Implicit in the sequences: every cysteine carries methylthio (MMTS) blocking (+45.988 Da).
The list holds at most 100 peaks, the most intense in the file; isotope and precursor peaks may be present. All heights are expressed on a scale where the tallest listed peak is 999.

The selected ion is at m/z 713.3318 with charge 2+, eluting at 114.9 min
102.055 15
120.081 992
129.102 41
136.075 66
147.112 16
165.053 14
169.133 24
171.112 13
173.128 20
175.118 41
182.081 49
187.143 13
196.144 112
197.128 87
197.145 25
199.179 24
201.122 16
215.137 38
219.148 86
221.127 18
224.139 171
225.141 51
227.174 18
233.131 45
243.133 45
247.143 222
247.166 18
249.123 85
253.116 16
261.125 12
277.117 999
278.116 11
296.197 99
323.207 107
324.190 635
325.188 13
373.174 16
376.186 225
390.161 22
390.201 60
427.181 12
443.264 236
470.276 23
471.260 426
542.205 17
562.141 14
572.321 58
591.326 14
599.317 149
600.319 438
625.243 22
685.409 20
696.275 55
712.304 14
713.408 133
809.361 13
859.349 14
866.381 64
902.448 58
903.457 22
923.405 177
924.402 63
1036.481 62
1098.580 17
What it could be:
1) LEM(+15.99)LGGLAACTER (fairly high, 90%)
PTMs: oxidation on M3 | Chemical formula: C57H100N16O20S3 | Monoisotopic mass: 1424.6462 Da | Share of listed intensity explained: 9% | Cleavages seen: 8 of 12 | Protein match: Cytosolic neutral trehalase (NTH1, P32356) | Residues: 598-610 | Taxon: Saccharomyces cerevisiae | Residues the ladder does not order: L1-E2, A9-E12
Peak assignments:
175.118	y1
625.243	y5
696.275	y6
809.361	y7
866.381	y8
923.405	y9
1036.481	y10
243.133	b2
390.161	b3
215.137	a2
102.055	E immonium
924.402	y9 iso1

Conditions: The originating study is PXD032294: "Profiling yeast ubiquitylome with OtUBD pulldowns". Species sampled: Saccharomyces cerevisiae. The study tests an affinity resin built from a high-affinity ubiquitin-binding domain (OtUBD) for enriching ubiquitylated proteins from budding yeast lysates. One experiment compares OtUBD resin with a control resin under native and denaturing lysis. A second compares OtUBD-enriched ubiquitylomes of wild-type yeast with E3 ligase deletion strains (bre1Δ, pib1Δ) by label-free quantitation. Proteins were cut into peptides with trypsin. Note that the instrument was Q Exactive.